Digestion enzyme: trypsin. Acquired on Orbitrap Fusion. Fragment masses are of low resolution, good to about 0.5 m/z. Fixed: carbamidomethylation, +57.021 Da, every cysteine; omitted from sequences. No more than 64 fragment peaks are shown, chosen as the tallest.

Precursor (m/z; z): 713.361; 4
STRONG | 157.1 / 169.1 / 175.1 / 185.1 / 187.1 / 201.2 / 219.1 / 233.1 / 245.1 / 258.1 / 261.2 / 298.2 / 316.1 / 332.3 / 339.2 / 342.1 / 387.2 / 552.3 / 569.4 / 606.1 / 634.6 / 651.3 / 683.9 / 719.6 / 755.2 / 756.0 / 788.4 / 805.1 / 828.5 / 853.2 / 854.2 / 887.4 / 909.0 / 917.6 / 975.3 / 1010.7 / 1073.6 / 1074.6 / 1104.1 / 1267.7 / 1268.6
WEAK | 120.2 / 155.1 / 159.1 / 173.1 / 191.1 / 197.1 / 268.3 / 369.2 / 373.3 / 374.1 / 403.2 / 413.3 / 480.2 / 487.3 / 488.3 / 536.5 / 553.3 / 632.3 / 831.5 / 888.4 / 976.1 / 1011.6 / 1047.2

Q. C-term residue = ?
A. Arginine [R].

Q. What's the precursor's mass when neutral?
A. First m/z − 1.00728, then × 4: 2849.415 Da.

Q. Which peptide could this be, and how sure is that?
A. LALFAEDAADEPVAAVGHWVHVYVDR
ID confidence: 99%

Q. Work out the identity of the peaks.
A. 175.1 y1+, 552.3 y4+, 651.3 y5+, 788.4 y6+, 887.4 y7+, 1073.6 y8+, 1267.7 y10+, 634.6 y10++, 683.9 y11++, 719.6 y12++, 755.2 y13++, 853.2 y15++, 569.4 y15+++, 917.6 y16++, 975.3 y17++, 1010.7 y18++, 185.1 b2+, 298.2 b3+, 831.5 b8+, 157.1 y1-H2O+ or a2+, 606.1 y9++ or y16-H2O+++, 120.2 immonium F, 159.1 immonium W, 888.4 y7+ isotope, 1074.6 y8+ isotope, 1268.6 y10+ isotope

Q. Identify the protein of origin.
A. Thioesterase superfamily protein (MSMEG_0128, A0QNQ6), residues 102 to 127.

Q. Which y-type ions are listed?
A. y1, y4, y5, y6, y7, y8, y10, y11, y12, y13, y15, y16, y17 and y18.